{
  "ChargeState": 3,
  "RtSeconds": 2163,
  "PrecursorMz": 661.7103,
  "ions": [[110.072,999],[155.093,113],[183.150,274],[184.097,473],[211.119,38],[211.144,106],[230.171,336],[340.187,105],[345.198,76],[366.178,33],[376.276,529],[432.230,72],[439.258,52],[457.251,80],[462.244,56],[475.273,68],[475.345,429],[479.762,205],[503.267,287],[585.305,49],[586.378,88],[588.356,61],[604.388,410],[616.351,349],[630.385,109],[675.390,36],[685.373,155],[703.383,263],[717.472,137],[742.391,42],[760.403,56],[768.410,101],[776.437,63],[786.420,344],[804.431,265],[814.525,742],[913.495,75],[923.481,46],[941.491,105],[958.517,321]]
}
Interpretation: [TMT6plex]-DSALSTHK[Succinyl]PIEVK[TMT6plex]
Est. probability: 0.90
Elemental formula: C82[13C]8H149N19[15N]2O28 | Calculated mass: 1982.1090 Da | Error: +0.0 ppm | Share of listed intensity explained: 81%
Interpreted peaks: 376.28 -> y1; 475.35 -> y2; 604.39 -> y3; 717.47 -> y4; 814.53 -> y5; 345.20 -> b1; 432.23 -> b2; 503.27 -> b3; 616.35 -> b4; 703.38 -> b5; 804.43 -> b6; 941.49 -> b7; 585.31 -> b8++; 586.38 -> y3-H2O; 675.39 -> y9-H2O++; 685.37 -> b5-H2O; 786.42 -> b6-H2O; 923.48 -> b7-H2O; 462.24 -> b7-H2O++; 475.27 -> a3; 588.36 -> a4; 776.44 -> a6; 913.50 -> a7; 183.15 -> int(PI-CO); 211.14 -> int(PI); 340.19 -> int(PIE); 366.18 -> int(HK[Succinyl]); 439.26 -> int(K[Succinyl]PI); 110.07 -> imm. H; 230.17 -> whole tag

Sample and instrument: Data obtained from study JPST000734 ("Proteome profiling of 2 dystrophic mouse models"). Organism(s): Mus musculus. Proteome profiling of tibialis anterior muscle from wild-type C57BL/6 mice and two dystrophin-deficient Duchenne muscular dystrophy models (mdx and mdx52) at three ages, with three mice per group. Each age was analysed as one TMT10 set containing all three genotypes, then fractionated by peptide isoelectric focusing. Experimental condition: strain: C57BL/6 background; material: tibialis anterior muscle; health: mixed: healthy and Duchenne muscular dystrophy models; time: 80 weeks of age; multiplexed genotypes: wild type, mdx, mdx52 (3 mice each); fraction: IEF fraction 60. Proteins were cut into peptides with trypsin. Instrument: Q Exactive (fragmentation by HCD).